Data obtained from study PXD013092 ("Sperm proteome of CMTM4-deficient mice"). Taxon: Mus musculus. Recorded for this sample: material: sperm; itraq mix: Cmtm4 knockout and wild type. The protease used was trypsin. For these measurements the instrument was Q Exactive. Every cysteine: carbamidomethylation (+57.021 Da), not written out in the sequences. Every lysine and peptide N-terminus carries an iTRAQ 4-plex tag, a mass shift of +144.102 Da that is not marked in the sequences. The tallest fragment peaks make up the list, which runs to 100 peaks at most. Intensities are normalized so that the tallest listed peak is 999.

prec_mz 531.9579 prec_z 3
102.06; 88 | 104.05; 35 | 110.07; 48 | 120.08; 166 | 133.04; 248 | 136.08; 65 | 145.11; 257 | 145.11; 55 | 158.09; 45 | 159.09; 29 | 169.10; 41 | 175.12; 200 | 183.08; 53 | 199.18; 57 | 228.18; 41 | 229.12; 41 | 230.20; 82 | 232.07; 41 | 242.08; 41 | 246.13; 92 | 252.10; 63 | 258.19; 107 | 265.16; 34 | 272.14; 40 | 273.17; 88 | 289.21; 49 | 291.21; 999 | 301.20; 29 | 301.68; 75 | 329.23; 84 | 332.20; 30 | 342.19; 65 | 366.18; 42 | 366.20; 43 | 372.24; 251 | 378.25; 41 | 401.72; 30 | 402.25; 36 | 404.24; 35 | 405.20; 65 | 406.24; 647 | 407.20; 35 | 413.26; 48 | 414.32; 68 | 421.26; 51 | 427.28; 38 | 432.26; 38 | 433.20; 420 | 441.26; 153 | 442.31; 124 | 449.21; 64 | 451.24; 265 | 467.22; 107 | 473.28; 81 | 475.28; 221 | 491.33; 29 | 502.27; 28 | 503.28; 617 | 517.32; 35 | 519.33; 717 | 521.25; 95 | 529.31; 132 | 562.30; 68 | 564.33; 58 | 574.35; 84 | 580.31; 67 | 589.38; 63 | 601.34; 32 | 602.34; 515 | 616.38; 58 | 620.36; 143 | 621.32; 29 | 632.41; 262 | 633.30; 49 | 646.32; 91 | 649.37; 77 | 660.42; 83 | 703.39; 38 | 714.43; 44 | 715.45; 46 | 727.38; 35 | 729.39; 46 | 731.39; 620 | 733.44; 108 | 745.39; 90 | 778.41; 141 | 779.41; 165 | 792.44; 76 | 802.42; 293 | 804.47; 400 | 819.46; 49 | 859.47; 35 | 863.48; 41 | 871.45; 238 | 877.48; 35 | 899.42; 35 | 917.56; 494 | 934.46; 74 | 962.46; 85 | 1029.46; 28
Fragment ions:
y1	291.21
y3	519.33
y2	406.24
b5	731.39
b3	503.28
b4	602.34
b6	802.42
y4	632.41
tag ion	145.11
b2	372.24
Imm-C(cam)	133.04
a3	475.28
b1	258.19
Imm-E	102.06
b7	962.46
a4	574.35
a1	230.20
y5	792.44
a7	934.46
y6	863.48
internal-VE	229.12
internal-AC	232.07
a5	703.39
Imm-M	104.05
Top hit: LNMVEACLLDK
Posterior probability: 0.99
Formula: C63[13C]6H120N16[15N]2O20S2 | Calculated mass: 1592.8510 Da | Explained intensity: 50% | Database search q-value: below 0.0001 | Protein match: Gamma-interferon-inducible lysosomal thiol reductase (Ifi30, Q9ESY9) | Protein's organism: Mus musculus | Residues the ladder does not order: none